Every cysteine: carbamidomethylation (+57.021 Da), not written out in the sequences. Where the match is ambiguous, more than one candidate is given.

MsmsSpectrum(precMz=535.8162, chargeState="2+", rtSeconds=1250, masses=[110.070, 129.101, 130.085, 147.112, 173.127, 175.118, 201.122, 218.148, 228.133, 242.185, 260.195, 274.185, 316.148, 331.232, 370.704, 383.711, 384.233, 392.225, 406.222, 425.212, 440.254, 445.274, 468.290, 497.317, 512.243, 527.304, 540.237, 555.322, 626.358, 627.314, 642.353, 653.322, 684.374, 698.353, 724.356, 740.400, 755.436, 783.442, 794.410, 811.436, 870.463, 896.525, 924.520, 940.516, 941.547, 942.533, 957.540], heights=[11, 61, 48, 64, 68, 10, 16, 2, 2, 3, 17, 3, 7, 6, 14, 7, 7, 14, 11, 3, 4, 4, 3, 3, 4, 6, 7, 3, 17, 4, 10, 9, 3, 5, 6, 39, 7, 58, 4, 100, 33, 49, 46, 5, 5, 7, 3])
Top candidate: LNRIENALK
Chance of being right: 0.99
Mods: none
Elemental formula: C46H83N15O14
Calculated mass: 1069.6244 Da
Mass error: -6.1 ppm
Share of listed intensity explained: 69%
Bond coverage: 8 of 8
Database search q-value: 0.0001
Protein: Signal recognition particle subunit SRP72 (SRP72, O76094)
Measured neutral mass: 1069.618 Da
Ions assigned:
- b7, 811.436
- y1, 147.112
- y1-H2O, 129.101
- a7, 783.442
- a8, 896.525
- y1-NH3, 130.085
- b8, 924.520
- b6, 740.400
- b5, 626.358
- y2, 260.195
- b6++, 370.704
- b7++, 406.222
- b3, 384.233
- precursor-NH3++, 527.304
- y3, 331.232
- y8-NH3, 940.516
- b7-NH3, 794.410
- y4, 445.274
- y2-H2O, 242.185
- b4, 497.317
- y8, 957.540
- b2, 228.133

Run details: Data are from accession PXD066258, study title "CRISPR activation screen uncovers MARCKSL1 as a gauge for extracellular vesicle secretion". Species sampled: Homo sapiens. The digestion used trypsin. Fragmentation type: HCD.